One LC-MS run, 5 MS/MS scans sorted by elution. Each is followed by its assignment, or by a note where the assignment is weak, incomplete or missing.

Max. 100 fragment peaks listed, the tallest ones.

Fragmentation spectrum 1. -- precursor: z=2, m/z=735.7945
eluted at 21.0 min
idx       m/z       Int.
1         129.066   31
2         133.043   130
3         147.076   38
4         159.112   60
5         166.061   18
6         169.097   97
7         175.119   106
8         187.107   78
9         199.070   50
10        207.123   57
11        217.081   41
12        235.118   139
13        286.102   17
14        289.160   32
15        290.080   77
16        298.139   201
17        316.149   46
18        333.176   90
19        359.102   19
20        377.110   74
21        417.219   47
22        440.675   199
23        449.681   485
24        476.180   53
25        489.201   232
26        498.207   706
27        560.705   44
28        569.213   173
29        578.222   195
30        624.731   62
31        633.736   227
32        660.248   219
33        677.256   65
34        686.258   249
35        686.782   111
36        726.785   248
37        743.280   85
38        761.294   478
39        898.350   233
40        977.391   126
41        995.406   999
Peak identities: 133.043 -> C(cam) immonium, 159.112 -> a2, 169.097 -> b2-H2O, 175.119 -> y1, 187.107 -> b2, 199.070 -> int SE-H2O, 207.123 -> int PH-CO, 217.081 -> int SE, 235.118 -> int PH, 289.160 -> y2, 290.080 -> int EC[+57.0215], 298.139 -> b3-H2O, 316.149 -> b3, 359.102 -> int SEC[+57.0215]-H2O, 377.110 -> int SEC[+57.0215], 417.219 -> y3, 440.675 -> y6-H2O²⁺, 449.681 -> y6²⁺, 476.180 -> b4, 489.201 -> y7-H2O²⁺, 498.207 -> y7²⁺, 569.213 -> y8-H2O²⁺, 578.222 -> y8²⁺, 633.736 -> y9-H2O²⁺, 660.248 -> y4, 677.256 -> y10-H2O²⁺, 686.258 -> y10²⁺, 726.785 -> p-H2O²⁺, 743.280 -> y5-H2O, 761.294 -> y5, 898.350 -> y6, 977.391 -> y7-H2O, 995.406 -> y7
Top candidate: VSEC[+57.0215]PHTY[+79.9663]QNR
Confidence in the match: high, 99%
Not ruled out: -
Theoretical neutral mass: 1469.5759 Da
Protein match: Receptor-type tyrosine-protein kinase FLT3 (FLT3, P36888)

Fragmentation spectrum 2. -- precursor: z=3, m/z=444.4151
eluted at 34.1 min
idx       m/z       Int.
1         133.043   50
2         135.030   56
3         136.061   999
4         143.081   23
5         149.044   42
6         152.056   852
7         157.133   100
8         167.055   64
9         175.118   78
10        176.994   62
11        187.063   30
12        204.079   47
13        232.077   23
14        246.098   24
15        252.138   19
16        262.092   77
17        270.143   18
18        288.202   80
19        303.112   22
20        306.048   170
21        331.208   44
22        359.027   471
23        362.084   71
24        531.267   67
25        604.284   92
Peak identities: no ion series assigned
Top candidate: none found

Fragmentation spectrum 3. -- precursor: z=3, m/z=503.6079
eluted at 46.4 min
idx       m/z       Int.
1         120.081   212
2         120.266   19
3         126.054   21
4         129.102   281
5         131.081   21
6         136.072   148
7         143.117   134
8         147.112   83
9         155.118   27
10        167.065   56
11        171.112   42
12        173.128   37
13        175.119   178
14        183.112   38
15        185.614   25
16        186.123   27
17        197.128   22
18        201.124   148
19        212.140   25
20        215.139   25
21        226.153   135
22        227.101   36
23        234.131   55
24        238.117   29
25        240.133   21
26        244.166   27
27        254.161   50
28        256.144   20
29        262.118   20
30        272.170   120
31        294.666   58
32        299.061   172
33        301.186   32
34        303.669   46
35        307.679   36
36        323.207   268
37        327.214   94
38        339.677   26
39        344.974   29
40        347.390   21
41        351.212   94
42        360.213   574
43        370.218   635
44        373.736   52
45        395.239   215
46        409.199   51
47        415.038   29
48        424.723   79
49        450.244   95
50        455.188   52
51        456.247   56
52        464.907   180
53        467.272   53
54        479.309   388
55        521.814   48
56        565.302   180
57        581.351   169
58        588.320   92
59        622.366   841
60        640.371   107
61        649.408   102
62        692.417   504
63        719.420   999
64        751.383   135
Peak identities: no ion series assigned
Top candidate: none found

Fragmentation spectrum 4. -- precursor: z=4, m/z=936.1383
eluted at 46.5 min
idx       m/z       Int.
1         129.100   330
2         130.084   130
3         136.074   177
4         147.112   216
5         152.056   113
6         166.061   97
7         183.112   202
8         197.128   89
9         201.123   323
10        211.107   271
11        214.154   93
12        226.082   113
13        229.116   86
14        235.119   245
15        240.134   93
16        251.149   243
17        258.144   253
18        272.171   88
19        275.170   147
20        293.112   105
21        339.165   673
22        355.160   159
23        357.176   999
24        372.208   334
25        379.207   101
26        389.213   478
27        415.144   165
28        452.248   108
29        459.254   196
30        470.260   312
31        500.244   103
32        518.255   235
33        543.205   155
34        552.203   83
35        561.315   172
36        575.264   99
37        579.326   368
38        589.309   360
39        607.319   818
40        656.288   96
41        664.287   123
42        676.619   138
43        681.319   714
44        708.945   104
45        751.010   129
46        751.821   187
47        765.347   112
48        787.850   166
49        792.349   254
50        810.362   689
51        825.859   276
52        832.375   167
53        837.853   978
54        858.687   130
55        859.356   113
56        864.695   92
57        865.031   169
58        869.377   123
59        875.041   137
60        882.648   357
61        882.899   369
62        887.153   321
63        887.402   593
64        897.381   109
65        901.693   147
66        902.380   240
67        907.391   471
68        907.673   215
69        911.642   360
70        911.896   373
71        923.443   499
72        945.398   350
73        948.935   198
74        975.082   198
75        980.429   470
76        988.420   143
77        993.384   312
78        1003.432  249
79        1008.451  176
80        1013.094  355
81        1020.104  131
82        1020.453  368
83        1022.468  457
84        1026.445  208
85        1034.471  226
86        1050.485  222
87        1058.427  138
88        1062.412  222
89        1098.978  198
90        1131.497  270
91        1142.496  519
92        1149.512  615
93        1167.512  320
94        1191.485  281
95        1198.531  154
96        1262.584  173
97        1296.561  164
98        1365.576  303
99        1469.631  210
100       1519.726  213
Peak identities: 129.100 -> y1-H2O, 130.084 -> y1-NH3, 136.074 -> Y immonium, 147.112 -> y1, 201.123 -> a2, 211.107 -> b2-H2O, 229.116 -> b2, 235.119 -> int HP, 251.149 -> int IH, 258.144 -> y2-NH3, 275.170 -> y2, 293.112 -> int EY, 339.165 -> b3-H2O, 357.176 -> b3, 379.207 -> int QIH, 389.213 -> y3, 415.144 -> int PDSD, 452.248 -> b4-H2O, 470.260 -> b4, 500.244 -> y4-H2O, 518.255 -> y4, 543.205 -> int PDSDQ, 575.264 -> b10²⁺, 579.326 -> a5, 589.309 -> b5-H2O, 607.319 -> b5, 656.288 -> int PDSDQI, 664.287 -> y5-NH3, 681.319 -> y5, 751.821 -> y12-H3PO4²⁺, 792.349 -> y6-H2O, 810.362 -> y6, 911.642 -> p-H3PO4⁴⁺, 911.896 -> p-H3PO4⁴⁺ M+1, 923.443 -> y7, 948.935 -> b18-H3PO4²⁺, 1022.468 -> b19-H3PO4²⁺, 1034.471 -> y8-H2O, 1131.497 -> b10-H2O, 1149.512 -> b10, 1167.512 -> y9, 1191.485 -> y20-H3PO4²⁺, 1262.584 -> b11, 1296.561 -> y10, 1365.576 -> y11-H3PO4, 1519.726 -> b14
Top candidate: EVQIHPDSDQISGLHGNS[+79.9663]FHS[+79.9663]EDEIEYENQK
Confidence in the match: medium, 65%
Not ruled out: EVQIHPDSDQIS[+79.9663]GLHGNSFHS[+79.9663]EDEIEYENQK - very low, 35%
The fragments leave the site open.
Protein match: Receptor-type tyrosine-protein kinase FLT3 (FLT3, P36888)

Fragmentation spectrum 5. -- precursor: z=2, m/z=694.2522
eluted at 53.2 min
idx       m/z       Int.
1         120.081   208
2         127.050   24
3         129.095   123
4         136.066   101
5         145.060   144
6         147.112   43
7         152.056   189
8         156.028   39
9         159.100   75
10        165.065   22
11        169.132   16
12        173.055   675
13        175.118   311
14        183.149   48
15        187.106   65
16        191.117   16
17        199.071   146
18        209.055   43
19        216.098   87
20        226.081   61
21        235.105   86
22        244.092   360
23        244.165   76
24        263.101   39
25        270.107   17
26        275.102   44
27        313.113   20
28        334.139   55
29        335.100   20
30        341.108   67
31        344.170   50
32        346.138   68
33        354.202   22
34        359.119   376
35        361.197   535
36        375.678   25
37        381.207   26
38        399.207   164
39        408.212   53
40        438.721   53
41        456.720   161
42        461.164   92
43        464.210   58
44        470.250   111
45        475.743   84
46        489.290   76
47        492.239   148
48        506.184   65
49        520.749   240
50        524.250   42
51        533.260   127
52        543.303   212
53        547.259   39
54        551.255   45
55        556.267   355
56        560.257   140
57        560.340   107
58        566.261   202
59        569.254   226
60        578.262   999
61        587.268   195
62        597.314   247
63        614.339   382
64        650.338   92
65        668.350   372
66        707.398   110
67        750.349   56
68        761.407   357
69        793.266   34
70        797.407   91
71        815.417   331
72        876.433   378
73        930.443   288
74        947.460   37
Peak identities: no ion series assigned
Top candidate: not identified

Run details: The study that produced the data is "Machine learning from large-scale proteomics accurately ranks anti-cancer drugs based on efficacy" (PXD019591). Sample organism: Homo sapiens. Proteomic and phosphoproteomic profiling of a panel of AML, esophageal and hepatocellular carcinoma cell lines, each grown in three independent cultures, to train a machine learning model that ranks anti-cancer drugs by efficacy. Runs are basal profiles without drug treatment. Recorded for this sample: material: cancer cell line. Protein digestion was performed with trypsin. The instrument in this experiment was Q Exactive Plus.